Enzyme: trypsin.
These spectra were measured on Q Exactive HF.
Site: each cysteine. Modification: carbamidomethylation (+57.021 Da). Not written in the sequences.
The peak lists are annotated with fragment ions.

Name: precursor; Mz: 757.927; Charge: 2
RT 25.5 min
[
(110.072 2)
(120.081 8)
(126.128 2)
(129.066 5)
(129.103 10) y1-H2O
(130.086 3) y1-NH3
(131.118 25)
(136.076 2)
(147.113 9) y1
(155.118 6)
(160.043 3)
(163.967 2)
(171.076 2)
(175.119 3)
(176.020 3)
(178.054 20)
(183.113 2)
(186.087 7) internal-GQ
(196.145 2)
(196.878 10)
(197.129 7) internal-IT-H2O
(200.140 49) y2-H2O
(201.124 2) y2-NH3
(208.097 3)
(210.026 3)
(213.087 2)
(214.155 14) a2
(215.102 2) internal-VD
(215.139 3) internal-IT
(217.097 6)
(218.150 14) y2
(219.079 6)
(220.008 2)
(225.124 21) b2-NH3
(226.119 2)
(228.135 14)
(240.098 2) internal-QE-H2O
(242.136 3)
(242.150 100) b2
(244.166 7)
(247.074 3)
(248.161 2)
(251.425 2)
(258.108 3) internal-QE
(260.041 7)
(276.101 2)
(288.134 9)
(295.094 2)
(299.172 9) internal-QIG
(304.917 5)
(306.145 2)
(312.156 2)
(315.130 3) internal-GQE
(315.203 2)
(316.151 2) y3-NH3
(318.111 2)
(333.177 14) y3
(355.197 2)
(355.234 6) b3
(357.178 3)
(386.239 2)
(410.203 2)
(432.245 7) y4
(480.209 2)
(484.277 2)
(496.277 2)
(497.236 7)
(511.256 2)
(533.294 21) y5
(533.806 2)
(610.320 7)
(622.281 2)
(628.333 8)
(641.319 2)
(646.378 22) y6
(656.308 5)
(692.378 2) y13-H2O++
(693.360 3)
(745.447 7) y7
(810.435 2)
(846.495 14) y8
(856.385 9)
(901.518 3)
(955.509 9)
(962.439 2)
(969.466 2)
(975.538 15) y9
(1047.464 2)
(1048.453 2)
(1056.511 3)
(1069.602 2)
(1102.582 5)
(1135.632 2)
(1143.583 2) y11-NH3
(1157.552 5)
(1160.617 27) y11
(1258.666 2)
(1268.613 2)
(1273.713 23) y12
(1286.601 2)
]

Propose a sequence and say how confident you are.
IQIGQETVITVDAK (secure)

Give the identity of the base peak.
The signal at m/z 242.150 corresponds to b2, namely the first 2 residues (IQ), charge 1+.

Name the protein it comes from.
Filamin-C (FLNC, Q14315), residues 1658 to 1671.

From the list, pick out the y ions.
y1, y2, y3, y4, y5, y6, y7, y8, y9, y11 and y12.